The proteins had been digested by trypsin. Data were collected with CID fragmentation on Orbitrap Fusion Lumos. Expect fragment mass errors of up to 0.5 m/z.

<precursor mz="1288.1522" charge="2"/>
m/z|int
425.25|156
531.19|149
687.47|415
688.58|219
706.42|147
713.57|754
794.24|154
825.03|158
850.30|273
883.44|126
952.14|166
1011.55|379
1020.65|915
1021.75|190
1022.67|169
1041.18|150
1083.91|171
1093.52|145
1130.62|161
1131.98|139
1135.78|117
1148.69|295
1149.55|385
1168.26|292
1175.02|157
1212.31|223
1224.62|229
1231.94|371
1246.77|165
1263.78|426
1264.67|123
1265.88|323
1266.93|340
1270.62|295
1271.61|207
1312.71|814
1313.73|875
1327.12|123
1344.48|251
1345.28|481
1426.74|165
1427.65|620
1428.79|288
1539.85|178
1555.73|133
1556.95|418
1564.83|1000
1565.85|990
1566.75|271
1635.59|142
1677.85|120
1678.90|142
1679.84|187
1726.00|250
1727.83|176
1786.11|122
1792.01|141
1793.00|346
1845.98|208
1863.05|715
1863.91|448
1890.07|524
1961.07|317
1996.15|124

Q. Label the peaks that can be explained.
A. 687.47 y6, 1020.65 y9 +GLY, 1149.55 y10 +E, 1312.71 y11 +Y, 1427.65 y12 +D, 1564.83 y13 +H, 1677.85 y14 +L, 1792.01 y15 +N, 1863.05 y16 +A, 713.57 b6, 1011.55 b9 +ANL, 1148.69 b10 +H, 1263.78 b11 +D, 1426.74 b12 +Y, 1555.73 b13 +E, 1726.00 b15 +GL, 1845.98 y16-NH3, 1130.62 b10-H2O, 1246.77 b11-NH3, 688.58 y6 isotope, 1021.75 y9 isotope, 1264.67 b11 isotope, 1428.79 y12 isotope, 1565.85 y13 isotope, 1678.90 y14 isotope, 1863.91 y16 isotope

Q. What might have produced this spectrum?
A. KLGIWDANLHDYEGLYGVELNR
Certainty: high

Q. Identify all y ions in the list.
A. y6, y9, y10, y11, y12, y13, y14, y15 and y16.